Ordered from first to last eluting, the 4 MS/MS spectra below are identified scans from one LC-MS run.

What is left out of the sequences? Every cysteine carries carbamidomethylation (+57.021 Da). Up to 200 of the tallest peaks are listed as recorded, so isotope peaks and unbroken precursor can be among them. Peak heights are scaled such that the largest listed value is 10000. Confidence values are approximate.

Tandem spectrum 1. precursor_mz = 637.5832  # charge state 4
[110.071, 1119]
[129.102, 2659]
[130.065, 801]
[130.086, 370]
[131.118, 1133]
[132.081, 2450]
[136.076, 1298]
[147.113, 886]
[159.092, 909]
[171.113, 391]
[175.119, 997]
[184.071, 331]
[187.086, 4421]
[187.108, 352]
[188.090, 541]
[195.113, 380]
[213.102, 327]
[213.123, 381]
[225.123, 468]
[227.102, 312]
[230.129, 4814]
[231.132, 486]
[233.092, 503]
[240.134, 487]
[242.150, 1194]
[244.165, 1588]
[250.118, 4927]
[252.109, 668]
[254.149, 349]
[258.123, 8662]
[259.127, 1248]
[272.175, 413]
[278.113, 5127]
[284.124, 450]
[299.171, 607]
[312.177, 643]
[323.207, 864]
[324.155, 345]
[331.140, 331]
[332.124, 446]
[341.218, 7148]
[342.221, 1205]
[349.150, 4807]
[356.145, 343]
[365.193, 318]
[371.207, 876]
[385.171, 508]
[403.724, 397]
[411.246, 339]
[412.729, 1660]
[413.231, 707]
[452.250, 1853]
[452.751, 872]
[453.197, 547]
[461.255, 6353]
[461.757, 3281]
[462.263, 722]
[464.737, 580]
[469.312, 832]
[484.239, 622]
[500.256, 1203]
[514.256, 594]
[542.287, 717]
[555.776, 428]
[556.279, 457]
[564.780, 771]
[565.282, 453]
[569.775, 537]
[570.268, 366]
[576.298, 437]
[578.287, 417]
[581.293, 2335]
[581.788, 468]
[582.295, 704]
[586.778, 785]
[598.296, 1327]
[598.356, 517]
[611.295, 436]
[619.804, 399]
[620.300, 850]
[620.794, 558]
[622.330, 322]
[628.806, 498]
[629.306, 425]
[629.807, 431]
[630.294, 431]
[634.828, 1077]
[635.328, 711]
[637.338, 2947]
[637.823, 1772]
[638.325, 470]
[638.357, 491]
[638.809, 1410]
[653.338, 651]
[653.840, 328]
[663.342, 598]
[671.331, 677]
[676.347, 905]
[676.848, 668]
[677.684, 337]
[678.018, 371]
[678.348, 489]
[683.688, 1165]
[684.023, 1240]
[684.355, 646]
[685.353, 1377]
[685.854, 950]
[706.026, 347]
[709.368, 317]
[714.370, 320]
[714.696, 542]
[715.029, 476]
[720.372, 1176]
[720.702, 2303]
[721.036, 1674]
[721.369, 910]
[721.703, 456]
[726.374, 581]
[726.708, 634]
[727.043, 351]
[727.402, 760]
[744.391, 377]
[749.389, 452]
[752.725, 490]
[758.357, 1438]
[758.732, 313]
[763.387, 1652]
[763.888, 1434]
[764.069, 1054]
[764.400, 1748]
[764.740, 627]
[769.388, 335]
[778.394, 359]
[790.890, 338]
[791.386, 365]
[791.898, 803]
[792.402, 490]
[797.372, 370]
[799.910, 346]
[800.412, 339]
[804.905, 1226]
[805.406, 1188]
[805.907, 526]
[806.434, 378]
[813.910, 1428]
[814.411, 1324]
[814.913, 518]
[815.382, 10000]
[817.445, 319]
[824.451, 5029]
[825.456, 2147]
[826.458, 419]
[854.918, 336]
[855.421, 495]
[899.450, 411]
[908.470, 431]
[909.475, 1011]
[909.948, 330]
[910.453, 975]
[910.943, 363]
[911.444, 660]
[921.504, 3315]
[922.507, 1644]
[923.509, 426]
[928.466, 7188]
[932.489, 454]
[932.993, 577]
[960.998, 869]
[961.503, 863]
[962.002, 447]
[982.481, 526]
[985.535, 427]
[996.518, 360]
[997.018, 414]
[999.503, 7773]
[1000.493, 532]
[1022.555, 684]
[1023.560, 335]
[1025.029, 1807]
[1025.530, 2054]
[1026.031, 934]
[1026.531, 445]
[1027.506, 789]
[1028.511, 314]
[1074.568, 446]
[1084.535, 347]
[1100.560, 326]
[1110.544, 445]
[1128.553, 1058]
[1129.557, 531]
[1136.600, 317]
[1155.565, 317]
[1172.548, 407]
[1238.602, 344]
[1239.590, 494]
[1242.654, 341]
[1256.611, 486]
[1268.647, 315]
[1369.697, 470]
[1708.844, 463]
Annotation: {"258.123": "b2", "341.218": "y3", "461.255": "y8^2", "824.451": "y7", "230.129": "a2", "921.504": "y8", "461.757": "y8^2 iso1", "129.102": "y1-H2O", "581.293": "internal PPEEK", "825.456": "y7 iso1", "1025.530": "y20^2 iso1", "452.250": "y8-H2O^2", "1025.029": "y20^2", "764.400": "y22^3 iso1", "412.729": "y7^2", "763.387": "b15^2", "922.507": "y8 iso1", "244.165": "y2", "763.888": "b15^2 iso1", "813.910": "b16^2", "814.411": "b16^2 iso1", "259.127": "b2 iso1", "684.023": "y20^3 iso1", "804.905": "b16-H2O^2", "342.221": "y3 iso1", "805.406": "b16-H2O^2 iso1", "683.688": "y20^3", "110.071": "imm. H", "764.069": "y22^3", "1026.031": "y20^2 iso2", "159.092": "imm. W", "147.113": "y1", "371.207": "b3", "452.751": "y8-H2O^2 iso1", "960.998": "y18^2", "323.207": "y3-H2O", "961.503": "y18^2 iso1", "469.312": "y4", "727.402": "y6", "462.263": "y8^2 iso2", "413.231": "y7^2 iso1", "582.295": "internal PPEEK iso1", "1022.555": "y9", "653.338": "y12^2", "684.355": "y20^3 iso2", "726.708": "y21^3 iso1", "764.740": "y22^3 iso2", "484.239": "internal PEEK", "299.171": "internal LQG", "726.374": "y21^3", "932.993": "y17^2 iso1", "453.197": "internal PPEE", "805.907": "b16-H2O^2 iso2", "814.913": "b16^2 iso2", "598.356": "y5", "385.171": "internal PGET", "678.348": "internal PPEEKP", "231.132": "a2 iso1", "932.489": "y17^2", "284.124": "internal PGE", "962.002": "y18^2 iso2", "1074.568": "b10", "1026.531": "y20^2 iso3", "576.298": "y10^2", "923.509": "y8 iso2", "826.458": "y7 iso2", "997.018": "y19^2 iso1", "403.724": "y7-H2O^2", "171.113": "y3^2", "806.434": "y7-H2O", "130.086": "y1-NH3", "996.518": "y19^2", "727.043": "y21^3 iso2", "324.155": "internal PPE", "356.145": "internal PEE", "1242.654": "b12", "1023.560": "y9 iso1", "653.840": "y12^2 iso1", "1136.600": "y22-H2O^2"}
Peptide matches:
  AWLQGAGPHRPAPGETPPEEKPPK, 0.99

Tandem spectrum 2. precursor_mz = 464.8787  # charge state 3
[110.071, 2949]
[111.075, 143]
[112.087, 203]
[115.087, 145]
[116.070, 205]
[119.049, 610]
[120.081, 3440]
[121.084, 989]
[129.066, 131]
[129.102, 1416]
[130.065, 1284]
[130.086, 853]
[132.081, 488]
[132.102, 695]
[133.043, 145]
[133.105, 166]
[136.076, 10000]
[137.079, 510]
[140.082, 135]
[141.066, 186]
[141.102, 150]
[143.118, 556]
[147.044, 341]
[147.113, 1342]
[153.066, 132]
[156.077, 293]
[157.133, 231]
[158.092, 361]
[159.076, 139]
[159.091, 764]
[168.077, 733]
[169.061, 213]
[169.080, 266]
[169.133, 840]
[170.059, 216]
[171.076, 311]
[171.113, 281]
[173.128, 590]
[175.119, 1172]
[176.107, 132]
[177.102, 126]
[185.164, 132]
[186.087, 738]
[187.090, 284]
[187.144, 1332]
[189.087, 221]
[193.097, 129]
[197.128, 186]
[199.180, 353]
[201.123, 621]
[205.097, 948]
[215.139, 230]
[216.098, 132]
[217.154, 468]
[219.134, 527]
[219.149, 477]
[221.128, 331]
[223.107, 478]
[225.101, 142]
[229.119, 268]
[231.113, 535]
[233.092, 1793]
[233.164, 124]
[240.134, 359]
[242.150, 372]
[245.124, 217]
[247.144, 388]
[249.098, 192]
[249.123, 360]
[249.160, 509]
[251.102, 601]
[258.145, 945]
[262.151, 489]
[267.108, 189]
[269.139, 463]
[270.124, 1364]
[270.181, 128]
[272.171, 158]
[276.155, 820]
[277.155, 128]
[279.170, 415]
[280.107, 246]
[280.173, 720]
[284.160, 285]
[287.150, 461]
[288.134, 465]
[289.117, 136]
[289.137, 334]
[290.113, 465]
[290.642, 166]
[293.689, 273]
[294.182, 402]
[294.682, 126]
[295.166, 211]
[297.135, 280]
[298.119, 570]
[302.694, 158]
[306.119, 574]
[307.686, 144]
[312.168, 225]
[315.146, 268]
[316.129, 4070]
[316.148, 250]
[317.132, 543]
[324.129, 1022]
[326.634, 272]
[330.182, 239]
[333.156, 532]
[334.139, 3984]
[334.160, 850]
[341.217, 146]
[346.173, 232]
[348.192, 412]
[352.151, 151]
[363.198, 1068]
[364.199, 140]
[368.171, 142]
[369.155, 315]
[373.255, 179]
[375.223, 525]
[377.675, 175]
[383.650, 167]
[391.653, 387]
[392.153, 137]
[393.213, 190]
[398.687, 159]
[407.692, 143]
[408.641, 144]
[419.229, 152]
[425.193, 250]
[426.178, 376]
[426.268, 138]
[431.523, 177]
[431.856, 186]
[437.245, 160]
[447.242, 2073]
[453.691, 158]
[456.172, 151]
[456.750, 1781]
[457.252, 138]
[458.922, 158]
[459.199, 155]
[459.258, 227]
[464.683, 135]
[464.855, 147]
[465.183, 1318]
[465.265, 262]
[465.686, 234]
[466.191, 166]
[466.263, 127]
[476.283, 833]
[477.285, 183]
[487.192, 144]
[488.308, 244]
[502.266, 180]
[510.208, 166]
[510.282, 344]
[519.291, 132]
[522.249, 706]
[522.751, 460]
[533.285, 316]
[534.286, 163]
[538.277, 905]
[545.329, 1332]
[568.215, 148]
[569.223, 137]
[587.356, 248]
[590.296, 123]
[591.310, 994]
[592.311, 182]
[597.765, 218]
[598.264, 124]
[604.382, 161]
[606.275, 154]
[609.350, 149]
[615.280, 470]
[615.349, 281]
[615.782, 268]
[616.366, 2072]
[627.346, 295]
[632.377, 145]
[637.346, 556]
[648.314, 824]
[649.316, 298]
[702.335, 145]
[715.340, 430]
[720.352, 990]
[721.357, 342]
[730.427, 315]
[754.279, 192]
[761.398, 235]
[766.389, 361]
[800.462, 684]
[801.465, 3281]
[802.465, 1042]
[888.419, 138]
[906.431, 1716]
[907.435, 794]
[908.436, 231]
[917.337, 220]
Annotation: {"136.076": "imm. Y", "110.071": "imm. H", "906.431": "y7", "175.119": "y1", "363.198": "y3", "324.129": "internal GEH", "591.310": "y5", "720.352": "y6", "476.283": "y4", "907.435": "y7 iso1", "159.091": "imm. W", "522.249": "y8^2", "306.119": "internal GEH-H2O", "137.079": "imm. Y iso1", "262.151": "y2", "615.280": "y10^2", "287.150": "y5-H2O^2", "522.751": "y8^2 iso1", "158.092": "y1-NH3", "721.357": "y6 iso1", "615.782": "y10^2 iso1", "346.173": "y3-NH3", "908.436": "y7 iso2", "459.258": "y4-NH3", "917.337": "b7", "245.124": "y2-NH3", "112.087": "imm. R-NH3", "477.285": "y4 iso1", "592.311": "y5 iso1", "510.208": "internal GEHW", "459.199": "prec-NH3^3", "606.275": "y10-H2O^2", "568.215": "internal HWED", "702.335": "y6-H2O", "487.192": "b4", "111.075": "imm. H iso1", "364.199": "y3 iso1", "888.419": "y7-H2O", "193.097": "a2"}
Peptide matches:
  YGEHWEDLTSR, 0.99

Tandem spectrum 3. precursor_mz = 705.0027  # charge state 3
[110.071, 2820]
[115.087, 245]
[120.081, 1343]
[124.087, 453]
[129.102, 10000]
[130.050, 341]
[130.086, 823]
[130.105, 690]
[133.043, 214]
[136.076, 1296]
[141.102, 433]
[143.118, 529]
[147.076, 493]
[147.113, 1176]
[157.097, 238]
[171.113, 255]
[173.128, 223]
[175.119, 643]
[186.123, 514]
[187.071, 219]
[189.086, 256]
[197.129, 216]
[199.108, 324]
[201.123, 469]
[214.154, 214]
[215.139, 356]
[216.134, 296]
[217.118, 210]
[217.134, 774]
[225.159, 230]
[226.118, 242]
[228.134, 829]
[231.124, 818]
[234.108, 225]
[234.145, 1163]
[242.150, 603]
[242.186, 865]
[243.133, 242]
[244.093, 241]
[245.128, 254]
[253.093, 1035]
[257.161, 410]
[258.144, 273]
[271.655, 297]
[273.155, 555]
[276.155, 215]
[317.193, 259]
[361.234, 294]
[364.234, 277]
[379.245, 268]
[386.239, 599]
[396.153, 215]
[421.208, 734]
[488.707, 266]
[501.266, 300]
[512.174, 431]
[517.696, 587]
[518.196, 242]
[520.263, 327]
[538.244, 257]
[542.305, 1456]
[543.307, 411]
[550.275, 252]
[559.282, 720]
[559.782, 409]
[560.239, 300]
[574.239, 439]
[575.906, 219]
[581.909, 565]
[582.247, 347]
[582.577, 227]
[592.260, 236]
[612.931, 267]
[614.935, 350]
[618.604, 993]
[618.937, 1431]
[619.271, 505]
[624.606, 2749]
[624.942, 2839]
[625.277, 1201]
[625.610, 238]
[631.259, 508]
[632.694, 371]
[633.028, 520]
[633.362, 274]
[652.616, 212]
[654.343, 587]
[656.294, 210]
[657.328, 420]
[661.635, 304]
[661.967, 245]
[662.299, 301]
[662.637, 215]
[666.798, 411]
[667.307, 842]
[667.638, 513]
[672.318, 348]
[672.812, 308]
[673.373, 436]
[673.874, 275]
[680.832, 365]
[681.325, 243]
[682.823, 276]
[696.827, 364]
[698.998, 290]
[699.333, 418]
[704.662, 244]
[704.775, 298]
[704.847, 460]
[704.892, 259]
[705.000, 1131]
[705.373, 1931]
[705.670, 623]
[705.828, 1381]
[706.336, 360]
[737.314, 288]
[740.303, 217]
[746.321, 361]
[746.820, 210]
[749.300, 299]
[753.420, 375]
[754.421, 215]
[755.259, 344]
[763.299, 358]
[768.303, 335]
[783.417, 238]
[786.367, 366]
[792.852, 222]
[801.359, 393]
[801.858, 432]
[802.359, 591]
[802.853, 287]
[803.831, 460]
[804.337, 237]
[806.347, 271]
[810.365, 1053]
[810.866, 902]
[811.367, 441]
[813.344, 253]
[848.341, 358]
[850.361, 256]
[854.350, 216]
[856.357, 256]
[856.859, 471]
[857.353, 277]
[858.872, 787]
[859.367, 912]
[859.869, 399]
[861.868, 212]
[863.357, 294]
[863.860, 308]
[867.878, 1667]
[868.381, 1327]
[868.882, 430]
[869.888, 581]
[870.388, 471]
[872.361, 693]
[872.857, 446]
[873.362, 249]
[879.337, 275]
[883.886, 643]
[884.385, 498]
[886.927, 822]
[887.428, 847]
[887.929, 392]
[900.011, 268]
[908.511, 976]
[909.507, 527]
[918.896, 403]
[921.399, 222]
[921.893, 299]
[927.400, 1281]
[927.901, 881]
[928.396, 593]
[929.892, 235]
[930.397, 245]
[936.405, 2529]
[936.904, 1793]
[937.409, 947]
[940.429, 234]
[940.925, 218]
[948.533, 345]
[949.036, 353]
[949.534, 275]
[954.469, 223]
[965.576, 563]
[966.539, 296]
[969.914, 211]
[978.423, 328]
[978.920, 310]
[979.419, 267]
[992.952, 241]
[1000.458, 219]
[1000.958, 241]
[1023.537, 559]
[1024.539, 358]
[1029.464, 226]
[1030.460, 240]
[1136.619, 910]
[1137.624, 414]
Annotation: {"129.102": "y1-H2O", "624.942": "y17^3 iso1", "110.071": "imm. H", "624.606": "y17^3", "936.405": "y17^2", "936.904": "y17^2 iso1", "867.878": "y16^2", "868.381": "y16^2 iso1", "136.076": "imm. Y", "927.400": "y17-H2O^2", "625.277": "y17^3 iso2", "147.113": "y1", "234.145": "y2", "705.000": "prec^3", "810.365": "y15^2", "937.409": "y17^2 iso2", "859.367": "y16-NH3^2", "810.866": "y15^2 iso1", "927.901": "y17-H2O^2 iso1", "242.186": "b2", "667.307": "y18^3", "130.086": "y1-NH3", "858.872": "y16-H2O^2", "421.208": "internal SGYI", "130.105": "y1-H2O iso1", "883.886": "b16^2", "928.396": "y17-H2O^2 iso2", "802.359": "b15^2", "517.696": "b9^2", "654.343": "y6", "667.638": "y18^3 iso1", "631.259": "b11^2", "884.385": "b16^2 iso1", "811.367": "y15^2 iso2", "574.239": "b10^2", "801.858": "y15-NH3^2", "868.882": "y16^2 iso2", "699.333": "prec-NH3^3", "859.869": "y16-NH3^2 iso1", "801.359": "y15-H2O^2", "753.420": "y7", "680.832": "y12^2", "672.318": "y12-NH3^2", "948.533": "y9-H2O", "216.134": "y2-H2O", "966.539": "y9", "361.234": "b3-H2O", "698.998": "prec-H2O^3", "949.534": "y9-H2O iso1", "379.245": "b3", "550.275": "y5-NH3", "518.196": "b9^2 iso1", "1000.958": "y18^2 iso1", "625.610": "y17^3 iso3", "940.429": "b17^2", "225.159": "b2-NH3", "1000.458": "y18^2", "940.925": "b17^2 iso1", "754.421": "y7 iso1", "217.118": "y2-NH3"}
Peptide matches:
  IKHDSGDQDINVVSGYISK plus a potassium ion in place of a proton (+37.956 Da), site not determined, 0.90

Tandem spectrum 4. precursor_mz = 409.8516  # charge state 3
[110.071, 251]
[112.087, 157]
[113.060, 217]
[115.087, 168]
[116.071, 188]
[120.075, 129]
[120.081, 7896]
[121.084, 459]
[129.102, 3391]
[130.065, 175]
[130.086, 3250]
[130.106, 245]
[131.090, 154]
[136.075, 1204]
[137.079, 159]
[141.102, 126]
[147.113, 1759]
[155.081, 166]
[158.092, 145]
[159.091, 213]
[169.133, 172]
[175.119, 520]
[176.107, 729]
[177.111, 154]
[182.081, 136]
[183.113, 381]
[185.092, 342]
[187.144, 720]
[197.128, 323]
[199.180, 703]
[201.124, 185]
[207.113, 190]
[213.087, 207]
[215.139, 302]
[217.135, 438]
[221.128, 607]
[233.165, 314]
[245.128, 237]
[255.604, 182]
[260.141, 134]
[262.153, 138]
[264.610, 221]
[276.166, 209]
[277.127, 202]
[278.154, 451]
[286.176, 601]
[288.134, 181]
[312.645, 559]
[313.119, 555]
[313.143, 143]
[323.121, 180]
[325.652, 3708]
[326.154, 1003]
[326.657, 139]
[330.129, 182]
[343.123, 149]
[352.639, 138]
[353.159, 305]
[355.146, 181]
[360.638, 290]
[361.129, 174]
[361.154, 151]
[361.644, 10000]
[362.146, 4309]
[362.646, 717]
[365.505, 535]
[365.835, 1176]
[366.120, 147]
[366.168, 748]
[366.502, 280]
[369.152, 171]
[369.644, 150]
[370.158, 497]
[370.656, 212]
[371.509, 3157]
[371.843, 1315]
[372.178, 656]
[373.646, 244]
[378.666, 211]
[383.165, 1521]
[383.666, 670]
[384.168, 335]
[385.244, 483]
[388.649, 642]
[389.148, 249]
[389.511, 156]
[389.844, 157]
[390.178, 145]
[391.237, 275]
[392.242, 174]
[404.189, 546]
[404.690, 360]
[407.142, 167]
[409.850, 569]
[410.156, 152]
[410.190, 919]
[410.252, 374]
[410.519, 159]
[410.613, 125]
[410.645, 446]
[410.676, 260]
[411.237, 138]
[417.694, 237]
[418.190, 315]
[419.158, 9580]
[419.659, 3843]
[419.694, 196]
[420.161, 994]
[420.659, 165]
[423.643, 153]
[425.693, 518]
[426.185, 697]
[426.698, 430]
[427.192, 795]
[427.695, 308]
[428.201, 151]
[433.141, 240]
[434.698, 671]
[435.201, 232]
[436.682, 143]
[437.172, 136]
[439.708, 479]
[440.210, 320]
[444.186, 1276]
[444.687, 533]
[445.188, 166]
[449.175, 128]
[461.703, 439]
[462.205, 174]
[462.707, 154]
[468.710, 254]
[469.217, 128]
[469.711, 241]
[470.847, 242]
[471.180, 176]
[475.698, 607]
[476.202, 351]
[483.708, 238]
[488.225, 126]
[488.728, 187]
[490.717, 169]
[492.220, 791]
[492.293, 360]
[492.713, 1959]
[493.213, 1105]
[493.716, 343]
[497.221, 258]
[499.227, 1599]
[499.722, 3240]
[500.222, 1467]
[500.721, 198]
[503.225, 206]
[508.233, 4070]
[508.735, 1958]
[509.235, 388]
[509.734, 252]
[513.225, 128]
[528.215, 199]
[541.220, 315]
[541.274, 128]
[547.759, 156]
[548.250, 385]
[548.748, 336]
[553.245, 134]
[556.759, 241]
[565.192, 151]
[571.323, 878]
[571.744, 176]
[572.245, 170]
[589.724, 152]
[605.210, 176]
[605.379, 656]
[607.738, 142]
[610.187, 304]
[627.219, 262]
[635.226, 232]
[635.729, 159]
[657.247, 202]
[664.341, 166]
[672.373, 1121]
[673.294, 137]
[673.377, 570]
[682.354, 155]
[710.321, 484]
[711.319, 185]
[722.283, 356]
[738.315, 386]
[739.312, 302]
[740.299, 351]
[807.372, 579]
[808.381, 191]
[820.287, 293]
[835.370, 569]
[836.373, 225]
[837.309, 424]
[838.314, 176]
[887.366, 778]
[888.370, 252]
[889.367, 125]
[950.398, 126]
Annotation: {"120.081": "imm. F", "508.233": "y8^2", "129.102": "y1-H2O", "130.086": "y1-NH3", "499.722": "y8-NH3^2", "371.509": "y9^3", "508.735": "y8^2 iso1", "147.113": "y1", "499.227": "y8-H2O^2", "500.222": "y8-NH3^2 iso1", "371.843": "y9^3 iso1", "426.185": "y7-NH3^2", "434.698": "y7^2", "372.178": "y9^3 iso2", "409.850": "prec^3", "425.693": "y7-H2O^2", "121.084": "imm. F iso1", "278.154": "y2", "837.309": "b7", "509.235": "y8^2 iso2", "548.250": "y9-NH3^2", "722.283": "internal PFLNPD[+37.9469]", "185.092": "a2", "548.748": "y9-NH3^2 iso1", "820.287": "b7-NH3", "391.237": "y3", "509.734": "y8^2 iso3", "130.106": "y1-H2O iso1", "556.759": "y9^2", "435.201": "y7^2 iso1", "213.087": "b2", "500.721": "y8-NH3^2 iso2", "838.314": "b7 iso1", "369.152": "y6-H2O^2", "547.759": "y9-H2O^2", "131.090": "y1-NH3 iso1", "369.644": "y6-NH3^2", "260.141": "y2-H2O", "950.398": "b8"}
Peptide matches:
  DPFLNPDLMK, carrying a calcium ion in place of two protons (+37.947 Da) at an undetermined site, 0.90

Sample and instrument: Organism(s): Bos taurus. Limited proteolysis coupled to mass spectrometry (LiP-MS) was used to map structural changes in the rod cyclic nucleotide-gated channel when it binds calmodulin, directly in native bovine rod outer segment membranes. Membrane suspensions were incubated with increasing amounts of calmodulin (0-3 ug) and briefly digested with proteinase K (LiP), or mock-treated with water as trypsin-only controls, in quadruplicates. Rod outer segments in LiP buffer, calmodulin titration, 5 min proteinase K or water, boiled, deoxycholate, TCEP/iodoacetamide, trypsin/Lys-C, C18 cleanup; Easy-nLC 1200 C18 120 min gradient, Orbitrap Exploris 480, 41-window DIA; pooled DDA for library. Sample conditions: material: rod outer segment membranes. The protease here was trypsin. Spectra were recorded on Orbitrap Exploris 480 using HCD fragmentation.